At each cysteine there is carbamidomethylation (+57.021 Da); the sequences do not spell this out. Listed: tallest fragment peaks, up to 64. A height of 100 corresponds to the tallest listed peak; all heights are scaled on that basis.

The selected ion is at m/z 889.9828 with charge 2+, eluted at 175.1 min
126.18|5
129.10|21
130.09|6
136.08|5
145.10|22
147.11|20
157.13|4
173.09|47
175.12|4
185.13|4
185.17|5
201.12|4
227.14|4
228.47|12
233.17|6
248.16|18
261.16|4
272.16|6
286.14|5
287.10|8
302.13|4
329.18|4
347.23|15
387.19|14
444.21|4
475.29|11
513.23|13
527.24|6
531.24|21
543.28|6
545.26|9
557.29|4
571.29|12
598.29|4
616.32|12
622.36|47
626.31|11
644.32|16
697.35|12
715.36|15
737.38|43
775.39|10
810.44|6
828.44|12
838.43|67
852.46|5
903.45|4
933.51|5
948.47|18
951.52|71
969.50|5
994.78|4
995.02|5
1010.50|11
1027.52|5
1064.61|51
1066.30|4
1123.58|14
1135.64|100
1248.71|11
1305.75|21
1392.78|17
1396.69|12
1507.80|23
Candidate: TAVDSGIALLTN(deam)FQVTK (0.99)
PTMs: deamidation on N12
Monoisotopic mass: 1777.9462 Da
Error: +2.7 ppm
Explained intensity: 79%
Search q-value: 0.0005
Organism: Mus musculus
Residues the ladder does not order: T1-A2
Fragment assignments: y1 147.11, y2 248.16, y3 347.23, y4 475.29, y5 622.36, y6 737.38, y7 838.43, y8 951.52, y9 1064.61, y10 1135.64, y11 1248.71, y12 1305.75, y13 1392.78, y14 1507.80, b2 173.09, b3 272.16, b4 387.19, b6 531.24, b7 644.32, b8 715.36, b9 828.44, y1-H2O 129.10, y1-NH3 130.09, y8-H2O 933.51, b6-H2O 513.23, b7-H2O 626.31, b8-H2O 697.35, b9-H2O 810.44, a2 145.10, IA-CO internal 157.13, IA internal 185.13, VT internal 201.12, AVD internal 286.14, VDS internal 302.13, QVT internal 329.18

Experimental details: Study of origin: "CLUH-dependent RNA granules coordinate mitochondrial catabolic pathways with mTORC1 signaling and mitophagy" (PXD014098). The specimen is from Mus musculus. Conditions of this sample: material: primary hepatocytes; genotype: liver-specific Cluh knockout. Digestion: trypsin. MS2 spectra: HCD, acquired on Q Exactive.